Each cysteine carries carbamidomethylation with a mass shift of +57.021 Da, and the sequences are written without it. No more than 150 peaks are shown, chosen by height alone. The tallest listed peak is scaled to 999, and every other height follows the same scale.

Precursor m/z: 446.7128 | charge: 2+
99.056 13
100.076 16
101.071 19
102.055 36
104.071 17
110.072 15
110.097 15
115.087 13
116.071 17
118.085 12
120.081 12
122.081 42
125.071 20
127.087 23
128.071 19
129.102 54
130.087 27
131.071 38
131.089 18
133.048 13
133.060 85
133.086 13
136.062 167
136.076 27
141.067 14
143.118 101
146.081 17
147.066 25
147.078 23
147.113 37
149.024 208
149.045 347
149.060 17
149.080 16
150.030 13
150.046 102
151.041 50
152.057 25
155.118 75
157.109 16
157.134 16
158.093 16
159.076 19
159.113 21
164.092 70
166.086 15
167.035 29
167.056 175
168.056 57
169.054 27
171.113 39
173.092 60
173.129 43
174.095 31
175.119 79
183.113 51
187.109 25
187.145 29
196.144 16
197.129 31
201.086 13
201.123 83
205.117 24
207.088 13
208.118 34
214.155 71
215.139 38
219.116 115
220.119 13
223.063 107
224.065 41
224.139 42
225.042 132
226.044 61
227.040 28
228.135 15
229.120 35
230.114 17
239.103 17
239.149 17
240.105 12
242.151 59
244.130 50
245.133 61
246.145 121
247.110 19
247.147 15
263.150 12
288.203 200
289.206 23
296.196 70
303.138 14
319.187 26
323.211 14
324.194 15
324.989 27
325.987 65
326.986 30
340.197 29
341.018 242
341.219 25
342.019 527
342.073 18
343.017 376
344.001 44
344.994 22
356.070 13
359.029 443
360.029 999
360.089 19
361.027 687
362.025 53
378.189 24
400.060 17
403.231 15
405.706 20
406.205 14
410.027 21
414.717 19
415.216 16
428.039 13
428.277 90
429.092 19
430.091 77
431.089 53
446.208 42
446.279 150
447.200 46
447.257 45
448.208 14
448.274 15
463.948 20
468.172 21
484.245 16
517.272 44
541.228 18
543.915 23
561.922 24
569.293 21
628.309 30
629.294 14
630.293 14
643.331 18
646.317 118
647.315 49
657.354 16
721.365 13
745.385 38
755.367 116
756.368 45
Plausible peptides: {"M(ox)VENDLR": "90%"}
Modifications: oxidation on M1; Elemental formula: C35H61N11O14S; Calculated monoisotopic mass: 891.4120 Da; Precursor error: -1.1 ppm; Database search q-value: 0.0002; Neutral mass: 891.411 Da
Fragment assignments:
175.12 y1
288.20 y2
403.23 y3
517.27 y4
646.32 y5
745.39 y6
247.11 b2
157.11 y1-H2O
158.09 y1-NH3
628.31 y5-H2O
629.29 y5-NH3
183.11 b2-CH4SO
541.23 b5-CH4SO
219.12 a2
414.72 parent-CH4SO++
102.06 imm E
220.12 a2 isotope
289.21 y2 isotope
415.22 parent-CH4SO++ isotope
647.32 y5 isotope

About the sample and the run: Proteolysis: trypsin. Data were collected with HCD fragmentation on Orbitrap Exploris 240.